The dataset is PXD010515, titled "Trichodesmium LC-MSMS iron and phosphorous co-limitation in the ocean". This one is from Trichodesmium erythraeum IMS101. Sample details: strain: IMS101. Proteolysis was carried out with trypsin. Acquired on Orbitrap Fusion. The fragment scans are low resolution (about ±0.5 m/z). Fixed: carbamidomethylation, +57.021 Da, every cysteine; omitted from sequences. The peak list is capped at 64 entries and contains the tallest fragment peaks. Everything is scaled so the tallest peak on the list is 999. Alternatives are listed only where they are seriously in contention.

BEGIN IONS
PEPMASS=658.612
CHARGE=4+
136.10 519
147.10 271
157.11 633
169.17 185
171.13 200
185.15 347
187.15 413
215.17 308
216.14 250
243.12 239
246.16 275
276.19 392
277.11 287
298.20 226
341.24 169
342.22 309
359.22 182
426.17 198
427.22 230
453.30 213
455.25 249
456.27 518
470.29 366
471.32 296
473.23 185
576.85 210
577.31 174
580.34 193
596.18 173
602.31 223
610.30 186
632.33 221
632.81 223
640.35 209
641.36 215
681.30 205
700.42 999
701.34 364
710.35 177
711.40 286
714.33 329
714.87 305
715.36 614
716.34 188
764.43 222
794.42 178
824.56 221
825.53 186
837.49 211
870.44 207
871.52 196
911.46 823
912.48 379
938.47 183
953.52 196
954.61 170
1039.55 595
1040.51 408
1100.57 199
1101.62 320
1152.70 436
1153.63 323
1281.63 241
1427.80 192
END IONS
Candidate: AILENSVSQYVFQLTTHPMLLVK (near certain, 99%)
Modified residues: none | Chemical formula: C121H195N29O34S | Backbone bonds with an ion: 14 of 22 | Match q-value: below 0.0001 | Source protein: UspA (Tery_4503, Q10W85) | Position in protein: 110-132 | Species: Trichodesmium erythraeum | Precursor neutral mass: 2630.419 Da | Residues the ladder does not order: A1-I2, N5-Y10, P18-L20
Assigned peaks: imm(Y) at 136.10; y_1 at 147.10; a_2 at 157.11; b_2 at 185.15; y_2 at 246.16; b_3 at 298.20; y_3-H2O at 341.24; y_3-NH3 at 342.22; y_3 at 359.22; b_4 at 427.22; y_4-NH3 at 455.25; y_10++ at 576.85; b_6-H2O at 610.30; y_11++ at 641.36; y_6 at 700.42; y_6 isotope at 701.34; b_7-NH3 at 710.35; y_12++ at 714.33; y_13++ at 764.43; y_7 at 837.49; y_8 at 938.47; y_9 at 1039.55; y_9 isotope at 1040.51; y_10 at 1152.70; y_10 isotope at 1153.63; y_12 at 1427.80